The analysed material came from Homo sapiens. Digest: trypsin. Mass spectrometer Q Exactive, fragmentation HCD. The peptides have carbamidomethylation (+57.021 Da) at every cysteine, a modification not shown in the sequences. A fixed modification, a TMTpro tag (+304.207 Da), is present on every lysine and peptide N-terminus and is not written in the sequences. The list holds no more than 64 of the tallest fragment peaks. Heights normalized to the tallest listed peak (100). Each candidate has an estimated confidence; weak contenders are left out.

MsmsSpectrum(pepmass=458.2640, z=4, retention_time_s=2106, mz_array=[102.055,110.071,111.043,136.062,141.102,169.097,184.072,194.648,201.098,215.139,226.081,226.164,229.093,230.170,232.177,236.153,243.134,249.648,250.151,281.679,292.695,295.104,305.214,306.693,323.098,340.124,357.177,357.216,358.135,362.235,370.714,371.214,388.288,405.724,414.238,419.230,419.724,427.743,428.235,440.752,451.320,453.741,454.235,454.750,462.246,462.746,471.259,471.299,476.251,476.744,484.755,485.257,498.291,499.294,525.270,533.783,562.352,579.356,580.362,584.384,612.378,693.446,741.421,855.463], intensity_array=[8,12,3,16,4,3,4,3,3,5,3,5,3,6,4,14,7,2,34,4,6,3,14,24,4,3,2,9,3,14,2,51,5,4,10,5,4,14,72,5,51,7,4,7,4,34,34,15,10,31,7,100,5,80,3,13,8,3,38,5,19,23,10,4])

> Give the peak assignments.
102.055 [immonium E], 110.071 [immonium H], 141.102 [internal PA-CO], 169.097 [internal PA], 201.098 [internal NN-CO], 215.139 [internal LE-CO], 226.164 [y1++], 229.093 [internal NN], 243.134 [internal LE], 250.151 [b2++], 281.679 [y2-H2O++], 305.214 [cleaved tag], 306.693 [b3++], 340.124 [internal ENN-H2O], 357.177 [internal LEN], 358.135 [internal ENN], 362.235 [b1], 371.214 [b4++], 419.230 [b5-H2O++], 419.724 [b5-NH3++], 428.235 [b5++], 451.320 [y1], 471.299 [a2], 476.251 [b6-H2O++], 476.744 [b6-NH3++], 485.257 [b6++], 499.294 [b2], 525.270 [b7-NH3++], 533.783 [b7++], 562.352 [y2-H2O], 580.362 [y2], 584.384 [a3], 612.378 [b3], 693.446 [y3], 741.421 [b4], 855.463 [b5]

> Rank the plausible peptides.
* GHLENNPALEK (0.99)

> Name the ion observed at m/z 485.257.
At m/z 485.257 the ion is b6++, which denotes the first 6 residues (GHLENN), charge 2+.

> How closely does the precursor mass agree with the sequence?
The deviation from the calculated m/z of 458.2646 is -1.3 ppm.